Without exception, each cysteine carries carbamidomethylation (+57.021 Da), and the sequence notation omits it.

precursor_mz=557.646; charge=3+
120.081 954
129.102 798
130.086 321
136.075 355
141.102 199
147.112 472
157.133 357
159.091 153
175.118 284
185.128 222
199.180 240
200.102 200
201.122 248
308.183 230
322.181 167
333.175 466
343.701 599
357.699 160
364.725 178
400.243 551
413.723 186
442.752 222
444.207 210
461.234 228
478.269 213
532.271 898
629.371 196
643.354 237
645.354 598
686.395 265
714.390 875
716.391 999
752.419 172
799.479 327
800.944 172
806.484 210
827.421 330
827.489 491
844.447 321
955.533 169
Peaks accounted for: {"147.11": "y1", "333.18": "y3", "461.23": "y4", "532.27": "y5", "645.35": "y6", "716.39": "y7", "844.45": "y8", "714.39": "b6", "357.70": "b6++", "955.53": "b8", "478.27": "b8++", "129.10": "y1-H2O", "130.09": "y1-NH3", "444.21": "y4-NH3", "827.42": "y8-NH3", "413.72": "y8-H2O++", "141.10": "a2", "686.40": "a6", "157.13": "int(AL-CO)", "185.13": "int(AL)", "200.10": "int(QA)", "643.35": "int(PLREF)", "120.08": "imm. F"}
Top candidate: APLREFIQALAQGEK (confidence 0.99)
Bond coverage: 8 of 14 | Observed mass: 1669.916 Da | Order not shown by the fragments: A1-F6, G13-E14

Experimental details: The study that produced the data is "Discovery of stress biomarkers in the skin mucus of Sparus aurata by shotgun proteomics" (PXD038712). Source organism: Sparus aurata. Sample conditions: material: skin mucus; treatment: hypoxia. Enzyme: trypsin. The spectra were recorded on Q Exactive.